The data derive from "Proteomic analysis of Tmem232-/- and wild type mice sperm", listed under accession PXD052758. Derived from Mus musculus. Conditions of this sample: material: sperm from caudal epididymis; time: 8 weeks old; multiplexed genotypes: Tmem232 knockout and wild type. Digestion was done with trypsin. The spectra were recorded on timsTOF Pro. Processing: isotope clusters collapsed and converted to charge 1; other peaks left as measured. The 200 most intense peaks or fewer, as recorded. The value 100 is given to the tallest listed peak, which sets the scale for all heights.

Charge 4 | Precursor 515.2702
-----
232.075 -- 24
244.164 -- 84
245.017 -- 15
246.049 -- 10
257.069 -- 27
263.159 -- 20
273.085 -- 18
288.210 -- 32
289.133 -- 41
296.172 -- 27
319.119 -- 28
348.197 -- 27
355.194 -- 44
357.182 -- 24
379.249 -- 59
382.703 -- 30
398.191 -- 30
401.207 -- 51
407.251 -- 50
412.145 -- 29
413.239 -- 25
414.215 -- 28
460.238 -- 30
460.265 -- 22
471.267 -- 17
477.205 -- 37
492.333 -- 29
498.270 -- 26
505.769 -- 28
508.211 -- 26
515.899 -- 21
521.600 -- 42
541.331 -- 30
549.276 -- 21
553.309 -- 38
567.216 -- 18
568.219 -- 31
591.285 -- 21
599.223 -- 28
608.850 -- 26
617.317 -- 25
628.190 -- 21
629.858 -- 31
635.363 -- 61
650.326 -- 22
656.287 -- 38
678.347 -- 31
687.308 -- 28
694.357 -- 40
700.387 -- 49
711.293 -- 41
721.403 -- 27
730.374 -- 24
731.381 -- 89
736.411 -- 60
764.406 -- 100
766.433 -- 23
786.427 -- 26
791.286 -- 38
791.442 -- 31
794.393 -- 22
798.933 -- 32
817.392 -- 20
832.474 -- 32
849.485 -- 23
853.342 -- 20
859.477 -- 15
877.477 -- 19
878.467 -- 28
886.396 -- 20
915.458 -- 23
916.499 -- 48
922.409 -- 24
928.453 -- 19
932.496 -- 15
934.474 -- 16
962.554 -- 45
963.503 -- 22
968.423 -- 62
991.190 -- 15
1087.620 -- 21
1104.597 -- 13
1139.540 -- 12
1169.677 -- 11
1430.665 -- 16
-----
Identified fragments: 244.164: y2; 817.392: y6; 591.285: y9^2; 407.251: b3; 635.363: b5; 764.406: b6; 382.703: b6^2; 877.477: b7; 1104.597: b9; 794.393: b12^2; 355.194: y3-NH3; 859.477: b7-H2O; 379.249: a3; 736.411: a6; 849.485: a7
Peptide call: RLHIDEILNHC[+57.0215]WVQPK
Estimated confidence: high
Modifications: carbamidomethylation on C11
Elemental formula: C92H144N28O24S
Calculated monoisotopic mass: 2057.0629 Da
Precursor error: -5.4 ppm
Matched intensity: 24%
Backbone bonds with an ion: 8 of 15
Protein: Testis-specific serine/threonine-protein kinase 1 (Tssk1b, Q61241)